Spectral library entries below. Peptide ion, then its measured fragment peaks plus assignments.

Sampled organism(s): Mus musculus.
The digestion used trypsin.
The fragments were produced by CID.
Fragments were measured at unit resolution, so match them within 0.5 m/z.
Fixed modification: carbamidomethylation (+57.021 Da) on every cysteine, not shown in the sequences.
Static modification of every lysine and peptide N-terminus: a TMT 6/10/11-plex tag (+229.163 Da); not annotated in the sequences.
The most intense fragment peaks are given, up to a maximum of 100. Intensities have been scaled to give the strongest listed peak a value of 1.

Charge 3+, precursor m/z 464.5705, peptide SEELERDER
619.0   0.01
618.1   0.03
616.8   0.01
609.8   0.02
609.1   0.05
595.6   0.02
576.3   0.01
575.3   0.03
559.7   0.01
544.9   1.00 = b7 2+
544.3   0.11
509.3   0.01
508.6   0.02
496.4   0.01
473.8   0.03 = y7 2+
459.5   0.01
458.5   0.03
456.2   0.02
455.5   0.03
452.3   0.02
448.0   0.12
447.0   0.51
446.1   0.05
444.9   0.45
443.2   0.03
442.3   0.01
438.7   0.01
438.0   0.02
434.1   0.01
429.2   0.02
428.4   0.02
409.8   0.01
409.1   0.06
398.1   0.01
376.0   0.01
305.1   0.05
304.2   0.37 = y2
288.4   0.01
287.3   0.01
272.2   0.01
269.0   0.01
175.1   0.04 = y1
Estimated confidence: 95%

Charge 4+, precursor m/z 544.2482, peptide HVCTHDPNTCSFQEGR
843.7   0.02
770.0   0.09 = b11 2+
761.1   0.14 = b11-H2O 2+
752.3   0.02
727.0   0.03
726.3   0.05 = b10 2+
724.4   0.03
723.3   0.12 = y6
681.0   0.02
648.5   0.06
646.6   0.06
637.5   0.04 = y5 isotope
636.3   0.07 = y5
605.5   0.08 = b13 3+
599.4   0.02
598.4   0.03
596.5   0.03
595.8   0.04 = b8 2+
589.9   0.01
568.5   0.01
562.7   0.01
556.8   0.05
553.4   0.01
539.9   0.02
538.5   0.01
535.6   0.21
531.3   0.02
529.0   0.03
527.2   0.01
526.4   0.01
524.6   0.03
517.9   0.04
517.2   0.44 = y13 3+
513.9   0.04
512.8   0.09
509.4   1.00
508.5   0.05
507.6   0.06
504.1   0.01
501.5   0.02
492.6   0.07
490.5   0.13 = b6 2+
489.2   0.14 = y4
484.8   0.11 = b10 3+
483.4   0.09 = y12 3+
478.8   0.06
477.4   0.11 = y12-H2O 3+
475.4   0.14
471.8   0.03
469.6   0.07
454.3   0.02
448.4   0.03
442.4   0.03
437.2   0.06
431.3   0.07
425.2   0.02
416.1   0.01
397.8   0.02
362.2   0.03
361.2   0.05 = y3
318.8   0.04
232.2   0.02
Estimated confidence: 99%

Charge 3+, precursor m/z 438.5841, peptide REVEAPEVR
579.8   0.01
570.1   0.01
569.1   0.01
558.2   0.01
520.8   0.21 = b7 2+
506.9   0.02
485.7   0.01
456.2   0.01
434.1   0.03
432.7   0.02 = prec-H2O 3+
430.2   0.02
429.6   0.03
421.1   0.02
417.3   0.02
416.6   0.01
413.7   0.02
412.5   1.00
408.0   0.02
372.3   0.02
274.2   0.08 = y2
Estimated confidence: 99%

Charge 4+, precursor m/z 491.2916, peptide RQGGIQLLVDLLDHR
869.2   0.02
868.2   0.02 = y7 isotope
867.2   0.05 = y7
826.4   0.07
825.6   0.04
770.2   0.01
769.2   0.05 = y6 isotope
768.3   0.20 = y6
754.2   0.01
737.3   0.01
712.5   0.23
711.7   0.19 = b11 2+
655.5   1.00 = b10 2+
654.2   0.02 = y5 isotope
653.2   0.05 = y5
619.7   0.02
611.3   0.01
606.2   0.01
603.4   0.02
602.6   0.03
598.0   0.22 = b9 2+
596.7   0.05
587.5   0.01
548.6   0.74 = b8 2+
547.8   0.04
541.2   0.06 = y4 isotope
540.2   0.21 = y4
535.1   0.02
534.1   0.02
486.8   0.18 = prec-H2O 4+
485.6   0.02
484.9   0.01
482.6   0.17 = b7-H2O 2+ or y8-NH3 2+
480.7   0.02
480.1   0.01
479.1   0.01
477.9   0.20 = y13-H2O 3+ or y13-NH3 3+
477.1   0.02
476.3   0.03
475.4   0.01
474.2   0.13
473.3   0.05
470.4   0.02
469.7   0.01
468.9   0.02
464.4   0.03
463.2   0.08
461.2   0.02
456.2   0.01
448.2   0.02
447.2   0.02
443.1   0.01
437.1   0.02
435.4   0.53 = b6 2+
434.2   0.14 = y7 2+
428.3   0.04 = y3 isotope
427.1   0.21 = y3
425.2   0.01
423.7   0.01
421.0   0.01
418.1   0.01
406.5   0.01
399.0   0.05
386.2   0.01
384.8   0.12 = y6 2+
378.2   0.03
377.5   0.06
376.2   0.34
371.3   0.01
366.0   0.06
345.2   0.02
344.2   0.02
328.2   0.04
327.3   0.16 = y5 2+
318.2   0.02
313.2   0.04
312.1   0.18 = y2
294.1   0.01
290.6   0.02
270.7   0.04 = y4 2+
230.2   0.02
215.1   0.02
201.3   0.02
199.2   0.01
175.1   0.02
156.5   0.02
Estimated confidence: 99%